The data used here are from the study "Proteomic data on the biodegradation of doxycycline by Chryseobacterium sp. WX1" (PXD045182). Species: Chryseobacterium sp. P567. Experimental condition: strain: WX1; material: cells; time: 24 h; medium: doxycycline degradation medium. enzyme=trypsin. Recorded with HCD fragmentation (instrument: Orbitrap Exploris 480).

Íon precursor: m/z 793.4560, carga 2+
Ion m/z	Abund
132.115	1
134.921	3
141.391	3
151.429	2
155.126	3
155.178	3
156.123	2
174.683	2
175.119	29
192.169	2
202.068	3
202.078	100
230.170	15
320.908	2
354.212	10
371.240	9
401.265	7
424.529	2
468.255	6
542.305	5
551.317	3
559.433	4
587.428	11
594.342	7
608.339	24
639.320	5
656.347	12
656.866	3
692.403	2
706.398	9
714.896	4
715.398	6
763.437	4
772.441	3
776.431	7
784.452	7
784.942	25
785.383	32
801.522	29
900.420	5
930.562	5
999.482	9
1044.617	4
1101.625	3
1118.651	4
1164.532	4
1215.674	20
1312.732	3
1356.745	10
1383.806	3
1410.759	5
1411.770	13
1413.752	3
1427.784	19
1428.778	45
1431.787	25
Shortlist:
1. [+229.1629]-K[+229.1629]VDENGNPVR (prob. 0.99)
Formula: C62[13C]8H118N18[15N]2O21
Calculated monoisotopic mass: 1584.8989 Da
Mass error: -0.9 ppm
Intensity explained: 49%
Backbone bonds with an ion: 9 of 9
Precursor neutral mass: 1584.897 Da
Peaks accounted for:
mz,ion
175.119,y1
230.170,intact tag
354.212,y3-NH3
371.240,y3
468.255,y4-NH3
542.305,y5
551.317,b6++
559.433,a1
587.428,b1
608.339,b7++
639.320,y6-NH3
656.347,y6
656.866,b8++
706.398,b9++
784.452,parent-H2O++
784.942,parent-NH3++
785.383,y7
801.522,b3
900.420,y8
930.562,b4
999.482,y9
1044.617,b5
1101.625,b6
1215.674,b7
1312.732,b8